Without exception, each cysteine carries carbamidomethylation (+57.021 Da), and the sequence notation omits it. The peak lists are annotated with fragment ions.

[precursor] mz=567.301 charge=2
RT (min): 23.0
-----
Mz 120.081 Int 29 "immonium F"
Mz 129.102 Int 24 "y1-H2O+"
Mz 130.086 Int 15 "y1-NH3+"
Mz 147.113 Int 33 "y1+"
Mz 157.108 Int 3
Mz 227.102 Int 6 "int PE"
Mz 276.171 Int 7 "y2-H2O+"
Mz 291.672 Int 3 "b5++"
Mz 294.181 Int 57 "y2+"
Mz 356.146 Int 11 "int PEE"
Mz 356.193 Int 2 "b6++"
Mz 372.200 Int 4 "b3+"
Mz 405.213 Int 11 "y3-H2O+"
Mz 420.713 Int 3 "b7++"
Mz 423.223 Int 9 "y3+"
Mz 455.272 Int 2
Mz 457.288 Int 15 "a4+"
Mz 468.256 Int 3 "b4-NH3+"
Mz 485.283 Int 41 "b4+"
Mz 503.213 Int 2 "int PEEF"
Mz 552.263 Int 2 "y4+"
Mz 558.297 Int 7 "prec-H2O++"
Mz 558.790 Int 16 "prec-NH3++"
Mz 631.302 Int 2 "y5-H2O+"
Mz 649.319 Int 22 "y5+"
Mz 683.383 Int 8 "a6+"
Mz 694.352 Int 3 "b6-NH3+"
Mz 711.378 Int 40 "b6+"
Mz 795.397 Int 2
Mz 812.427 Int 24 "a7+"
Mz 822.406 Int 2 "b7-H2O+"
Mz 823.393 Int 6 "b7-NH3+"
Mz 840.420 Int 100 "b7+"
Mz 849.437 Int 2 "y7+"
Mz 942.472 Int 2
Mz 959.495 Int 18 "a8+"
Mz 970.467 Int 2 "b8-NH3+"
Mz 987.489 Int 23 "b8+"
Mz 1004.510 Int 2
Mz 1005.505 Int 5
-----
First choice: RQSIPEEFK
Certainty: 99%
Modified residues: none
Monoisotopic mass: 1132.5877 Da
Intensity explained: 97%
Backbone bonds with an ion: 7 of 8
Residues the ladder does not order: R1-Q2

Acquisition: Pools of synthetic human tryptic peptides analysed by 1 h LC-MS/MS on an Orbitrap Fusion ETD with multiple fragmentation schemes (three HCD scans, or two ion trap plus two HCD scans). Conditions of this sample: run type: standard. Dissociation method: HCD. The sample consists of synthetic peptides.